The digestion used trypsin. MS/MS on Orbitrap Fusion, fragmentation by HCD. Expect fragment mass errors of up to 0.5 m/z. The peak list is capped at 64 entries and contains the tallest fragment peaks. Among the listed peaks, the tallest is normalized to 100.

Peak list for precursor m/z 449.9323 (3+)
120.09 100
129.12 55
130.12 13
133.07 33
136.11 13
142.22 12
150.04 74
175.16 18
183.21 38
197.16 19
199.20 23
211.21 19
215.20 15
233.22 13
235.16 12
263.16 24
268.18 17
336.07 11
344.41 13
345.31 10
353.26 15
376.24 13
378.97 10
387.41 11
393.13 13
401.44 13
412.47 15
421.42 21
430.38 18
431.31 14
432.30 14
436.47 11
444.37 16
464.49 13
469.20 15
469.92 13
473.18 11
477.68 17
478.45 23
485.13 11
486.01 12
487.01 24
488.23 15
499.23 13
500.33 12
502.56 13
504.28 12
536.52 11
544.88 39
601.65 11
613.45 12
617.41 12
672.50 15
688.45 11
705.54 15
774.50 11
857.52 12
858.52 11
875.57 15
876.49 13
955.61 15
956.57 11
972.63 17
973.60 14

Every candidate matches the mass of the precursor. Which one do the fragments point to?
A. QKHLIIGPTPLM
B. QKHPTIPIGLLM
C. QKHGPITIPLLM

Candidate B. Matching the b and y ions to the spectrum gives 5 for A, 11 for B and 9 for C.

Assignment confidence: confident
Fragment ions: 150.04: y1 | 129.12: b2^2+ | 487.01: b9^2+ | 263.16: y2 | 972.63: b9 | 353.26: b6^2+ | 705.54: b6 | 376.24: y3 | 857.52: y8